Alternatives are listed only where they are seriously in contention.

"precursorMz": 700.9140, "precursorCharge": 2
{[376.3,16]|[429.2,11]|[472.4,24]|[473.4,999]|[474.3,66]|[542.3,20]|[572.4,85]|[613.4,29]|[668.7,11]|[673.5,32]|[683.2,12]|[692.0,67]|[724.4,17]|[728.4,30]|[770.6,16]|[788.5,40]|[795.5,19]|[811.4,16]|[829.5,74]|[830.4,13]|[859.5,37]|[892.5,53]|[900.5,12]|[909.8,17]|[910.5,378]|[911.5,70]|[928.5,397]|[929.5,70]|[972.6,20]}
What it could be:
  SLVEIADTVPK(+229.16) [almost certain]
Modifications: a TMT 6/10/11-plex tag on K11; Chemical formula: C60[13C]4H110N13[15N]O20; Calculated mass: 1399.8125 Da; Matched intensity: 92%
Identified fragments:
{[376.3,16] (y1)|[429.2,11] (b4)|[472.4,24] (?)|[473.4,999] (y2)|[474.3,66] (y2 isotope)|[542.3,20] (?)|[572.4,85] (y3)|[613.4,29] (b6)|[668.7,11] (?)|[673.5,32] (y4)|[683.2,12] (?)|[692.0,67] (parent-H2O++)|[724.4,17] (?)|[728.4,30] (b7)|[770.6,16] (?)|[788.5,40] (y5)|[795.5,19] (?)|[811.4,16] (b8-H2O)|[829.5,74] (b8)|[830.4,13] (b8 isotope)|[859.5,37] (y6)|[892.5,53] (?)|[900.5,12] (?)|[909.8,17] (?)|[910.5,378] (b9-H2O)|[911.5,70] (b9-H2O isotope)|[928.5,397] (b9)|[929.5,70] (b9 isotope)|[972.6,20] (?)}

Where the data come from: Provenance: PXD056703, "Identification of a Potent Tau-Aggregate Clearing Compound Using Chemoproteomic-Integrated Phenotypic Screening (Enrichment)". The specimen is from Homo sapiens. Conditions of this sample: strain: SH-SY5Y; material: cell lysate; extract: streptavidin enrichment of probe-labelled proteins. Digestion enzyme: trypsin. Fragmentation was carried out by CID, with Orbitrap Fusion Lumos as the instrument. Fragment m/z values are accurate only to about 0.5.